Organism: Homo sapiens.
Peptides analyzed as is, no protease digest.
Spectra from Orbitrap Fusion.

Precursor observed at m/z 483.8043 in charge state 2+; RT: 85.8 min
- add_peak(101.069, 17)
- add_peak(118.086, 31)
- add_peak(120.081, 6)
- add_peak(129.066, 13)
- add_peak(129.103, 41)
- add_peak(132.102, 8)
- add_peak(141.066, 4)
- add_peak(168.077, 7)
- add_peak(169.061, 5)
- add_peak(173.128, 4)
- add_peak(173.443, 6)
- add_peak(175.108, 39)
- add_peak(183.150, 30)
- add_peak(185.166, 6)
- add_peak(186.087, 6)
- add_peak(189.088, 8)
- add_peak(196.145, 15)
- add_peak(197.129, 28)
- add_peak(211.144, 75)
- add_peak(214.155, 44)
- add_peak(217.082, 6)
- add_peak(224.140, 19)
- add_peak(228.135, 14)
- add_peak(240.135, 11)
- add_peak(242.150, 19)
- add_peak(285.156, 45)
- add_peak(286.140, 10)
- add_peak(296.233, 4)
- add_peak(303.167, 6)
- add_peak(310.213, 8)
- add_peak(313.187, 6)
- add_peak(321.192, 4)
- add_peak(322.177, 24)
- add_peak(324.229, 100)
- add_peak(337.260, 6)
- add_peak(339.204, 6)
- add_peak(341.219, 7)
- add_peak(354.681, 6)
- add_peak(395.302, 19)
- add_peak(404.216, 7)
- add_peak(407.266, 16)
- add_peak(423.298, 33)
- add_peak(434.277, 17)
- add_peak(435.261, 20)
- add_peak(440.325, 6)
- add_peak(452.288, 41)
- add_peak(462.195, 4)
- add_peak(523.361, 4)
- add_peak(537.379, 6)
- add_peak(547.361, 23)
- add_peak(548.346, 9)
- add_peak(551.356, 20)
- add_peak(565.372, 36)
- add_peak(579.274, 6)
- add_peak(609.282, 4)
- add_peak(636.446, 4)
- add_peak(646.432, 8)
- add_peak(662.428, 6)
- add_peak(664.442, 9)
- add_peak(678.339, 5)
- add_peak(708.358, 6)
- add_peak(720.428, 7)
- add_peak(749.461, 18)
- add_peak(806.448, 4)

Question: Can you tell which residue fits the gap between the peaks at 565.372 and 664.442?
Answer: gap=99.070; residue=valine (V); residue mass=99.068

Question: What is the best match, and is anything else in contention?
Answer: QIPLLVQGV
Est. probability: 0.99

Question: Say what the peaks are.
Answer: 118.086 y1, 175.108 y2, 214.155 a2, 224.140 b2-H2O, 242.150 b2, 285.156 y3-H2O, 286.140 y3-NH3, 303.167 y3, 321.192 b3-H2O, 322.177 b3-NH3, 324.229 int IPL, 339.204 b3, 341.219 int LVQ, 423.298 int PLLV, 434.277 b4-H2O, 435.261 b4-NH3, 452.288 b4, 537.379 a5, 547.361 b5-H2O, 548.346 b5-NH3, 551.356 int PLLVQ, 565.372 b5, 636.446 a6, 646.432 b6-H2O, 664.442 b6